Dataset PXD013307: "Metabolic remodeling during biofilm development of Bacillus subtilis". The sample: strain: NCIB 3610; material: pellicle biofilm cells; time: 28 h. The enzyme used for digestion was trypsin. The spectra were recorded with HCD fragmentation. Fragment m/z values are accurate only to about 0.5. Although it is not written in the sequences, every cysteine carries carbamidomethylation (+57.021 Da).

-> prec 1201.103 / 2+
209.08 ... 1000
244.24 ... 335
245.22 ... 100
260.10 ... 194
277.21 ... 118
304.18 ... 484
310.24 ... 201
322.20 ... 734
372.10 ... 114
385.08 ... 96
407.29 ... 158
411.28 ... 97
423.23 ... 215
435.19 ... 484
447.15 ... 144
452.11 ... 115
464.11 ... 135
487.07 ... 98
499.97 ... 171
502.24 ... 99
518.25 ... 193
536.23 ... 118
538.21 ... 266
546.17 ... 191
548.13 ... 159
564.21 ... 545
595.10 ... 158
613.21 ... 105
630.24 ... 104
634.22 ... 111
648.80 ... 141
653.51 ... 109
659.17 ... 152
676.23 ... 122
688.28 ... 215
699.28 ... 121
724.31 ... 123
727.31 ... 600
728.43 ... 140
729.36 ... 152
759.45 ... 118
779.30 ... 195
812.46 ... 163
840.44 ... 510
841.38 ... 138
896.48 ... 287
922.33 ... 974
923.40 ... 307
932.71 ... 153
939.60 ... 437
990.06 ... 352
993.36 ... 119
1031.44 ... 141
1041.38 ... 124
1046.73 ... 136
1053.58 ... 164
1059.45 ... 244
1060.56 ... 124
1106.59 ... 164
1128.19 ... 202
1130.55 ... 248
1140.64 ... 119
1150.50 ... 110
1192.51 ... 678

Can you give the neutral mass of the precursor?
Computed: 2400.191 Da. Method: (m/z − 1.00728) × 2.

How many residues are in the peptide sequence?
Number of residues: 21.

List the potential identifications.
HAILEYLVNSMAHPTADDIYK [high, 99%]

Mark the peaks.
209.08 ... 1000 [b2]
244.24 ... 335 [?]
245.22 ... 100 [?]
260.10 ... 194 [?]
277.21 ... 118 [?]
304.18 ... 484 [b3-H2O]
310.24 ... 201 [y2]
322.20 ... 734 [b3]
372.10 ... 114 [?]
385.08 ... 96 [?]
407.29 ... 158 [a4]
411.28 ... 97 [?]
423.23 ... 215 [y3]
435.19 ... 484 [b4]
447.15 ... 144 [?]
452.11 ... 115 [?]
464.11 ... 135 [?]
487.07 ... 98 [?]
499.97 ... 171 [?]
502.24 ... 99 [?]
518.25 ... 193 [?]
536.23 ... 118 [a5]
538.21 ... 266 [y4]
546.17 ... 191 [?]
548.13 ... 159 [?]
564.21 ... 545 [b5]
595.10 ... 158 [?]
613.21 ... 105 [?]
630.24 ... 104 [?]
634.22 ... 111 [?]
648.80 ... 141 [?]
653.51 ... 109 [?]
659.17 ... 152 [?]
676.23 ... 122 [?]
688.28 ... 215 [?]
699.28 ... 121 [a6]
724.31 ... 123 [y6]
727.31 ... 600 [b6]
728.43 ... 140 [b6 isotope]
729.36 ... 152 [?]
759.45 ... 118 [?]
779.30 ... 195 [?]
812.46 ... 163 [a7]
840.44 ... 510 [b7]
841.38 ... 138 [b7 isotope]
896.48 ... 287 [?]
922.33 ... 974 [y8]
923.40 ... 307 [y8 isotope]
932.71 ... 153 [?]
939.60 ... 437 [b8]
990.06 ... 352 [b18++]
993.36 ... 119 [?]
1031.44 ... 141 [?]
1041.38 ... 124 [?]
1046.73 ... 136 [?]
1053.58 ... 164 [b9]
1059.45 ... 244 [y9]
1060.56 ... 124 [y9 isotope]
1106.59 ... 164 [?]
1128.19 ... 202 [b20++]
1130.55 ... 248 [y10]
1140.64 ... 119 [b10]
1150.50 ... 110 [?]
1192.51 ... 678 [?]